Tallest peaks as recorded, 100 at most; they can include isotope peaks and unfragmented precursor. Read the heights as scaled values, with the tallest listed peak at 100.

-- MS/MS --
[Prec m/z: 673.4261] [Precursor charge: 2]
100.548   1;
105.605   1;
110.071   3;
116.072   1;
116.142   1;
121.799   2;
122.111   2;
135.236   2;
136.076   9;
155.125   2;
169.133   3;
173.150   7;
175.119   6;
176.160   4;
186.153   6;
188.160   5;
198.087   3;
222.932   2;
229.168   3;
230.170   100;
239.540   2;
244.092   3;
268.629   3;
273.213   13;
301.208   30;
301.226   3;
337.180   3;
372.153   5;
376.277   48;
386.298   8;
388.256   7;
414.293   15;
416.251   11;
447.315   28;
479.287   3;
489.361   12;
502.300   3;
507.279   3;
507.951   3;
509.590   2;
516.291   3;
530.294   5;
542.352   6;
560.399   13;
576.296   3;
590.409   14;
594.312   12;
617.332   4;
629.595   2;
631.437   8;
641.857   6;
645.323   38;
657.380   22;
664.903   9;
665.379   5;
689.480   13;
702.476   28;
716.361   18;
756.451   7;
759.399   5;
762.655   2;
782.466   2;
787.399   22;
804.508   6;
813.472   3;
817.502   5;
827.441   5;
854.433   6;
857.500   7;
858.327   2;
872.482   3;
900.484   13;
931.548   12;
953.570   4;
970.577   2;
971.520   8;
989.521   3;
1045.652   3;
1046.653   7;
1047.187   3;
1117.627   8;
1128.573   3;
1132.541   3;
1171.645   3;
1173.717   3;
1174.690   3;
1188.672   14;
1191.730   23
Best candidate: [TMT6plex]-AIQDVTIK[TMT6plex]
Confidence: near certain
Modified residues: a TMT 6/10/11-plex tag on the N-terminus and a TMT 6/10/11-plex tag on K8
Molecular formula: C55[13C]8H110N12[15N]2O17
Precursor error: -0.4 ppm
Share of listed intensity explained: 40%
Cleavages seen: 7 of 7
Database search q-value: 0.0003
Measured neutral mass: 1344.838 Da
Fragment annotation:
- intact tag, 230.170
- a1, 273.213
- b1, 301.208
- y1, 376.277
- a2, 386.298
- b2, 414.293
- y2, 489.361
- b3, 542.352
- y3, 590.409
- b4, 657.380
- y4, 689.480
- b5, 756.451
- y5, 804.508
- b6, 857.500
- b7, 970.577
- y7, 1045.652

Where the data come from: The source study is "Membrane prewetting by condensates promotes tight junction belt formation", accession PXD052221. The sample material stems from Canis lupus familiaris. Enzyme used for proteolysis: trypsin. Source instrument: Orbitrap Fusion Lumos.